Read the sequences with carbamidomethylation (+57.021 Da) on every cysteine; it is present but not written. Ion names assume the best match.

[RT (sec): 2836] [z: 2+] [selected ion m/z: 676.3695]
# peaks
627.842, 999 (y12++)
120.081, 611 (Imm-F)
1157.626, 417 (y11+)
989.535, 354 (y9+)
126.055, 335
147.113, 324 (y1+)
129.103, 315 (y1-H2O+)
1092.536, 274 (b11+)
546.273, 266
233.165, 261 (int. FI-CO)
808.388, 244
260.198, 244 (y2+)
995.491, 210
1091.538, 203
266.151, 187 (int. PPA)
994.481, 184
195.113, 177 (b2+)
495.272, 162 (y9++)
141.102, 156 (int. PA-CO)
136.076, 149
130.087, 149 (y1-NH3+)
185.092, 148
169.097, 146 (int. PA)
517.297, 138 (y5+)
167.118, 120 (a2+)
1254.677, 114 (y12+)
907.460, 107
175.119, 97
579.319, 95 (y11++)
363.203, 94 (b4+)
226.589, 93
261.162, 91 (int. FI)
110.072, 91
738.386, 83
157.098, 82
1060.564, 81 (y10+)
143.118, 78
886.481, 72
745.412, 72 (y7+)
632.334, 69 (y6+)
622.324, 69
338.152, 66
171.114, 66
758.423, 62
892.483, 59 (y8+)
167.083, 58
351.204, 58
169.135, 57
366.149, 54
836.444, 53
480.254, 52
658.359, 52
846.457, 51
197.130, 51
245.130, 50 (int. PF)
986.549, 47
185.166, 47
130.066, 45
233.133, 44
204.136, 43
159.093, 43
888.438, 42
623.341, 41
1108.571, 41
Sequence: PPPAPFIDGAELK
Estimated confidence: 99%
Calculated mass: 1350.7184 Da
Cleavages seen: 10 of 12
Cleavage: one end was not made by the enzyme
Order not fixed by the main ion series: G9-E11

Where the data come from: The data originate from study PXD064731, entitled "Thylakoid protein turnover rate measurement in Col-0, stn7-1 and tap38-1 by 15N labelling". Organism: Arabidopsis thaliana. Sample details: strain: Col-0; genotype: wild type; treatment: 15N metabolic labelling. The protease here was trypsin. Acquisition details: instrument Orbitrap Exploris 240, fragmentation HCD.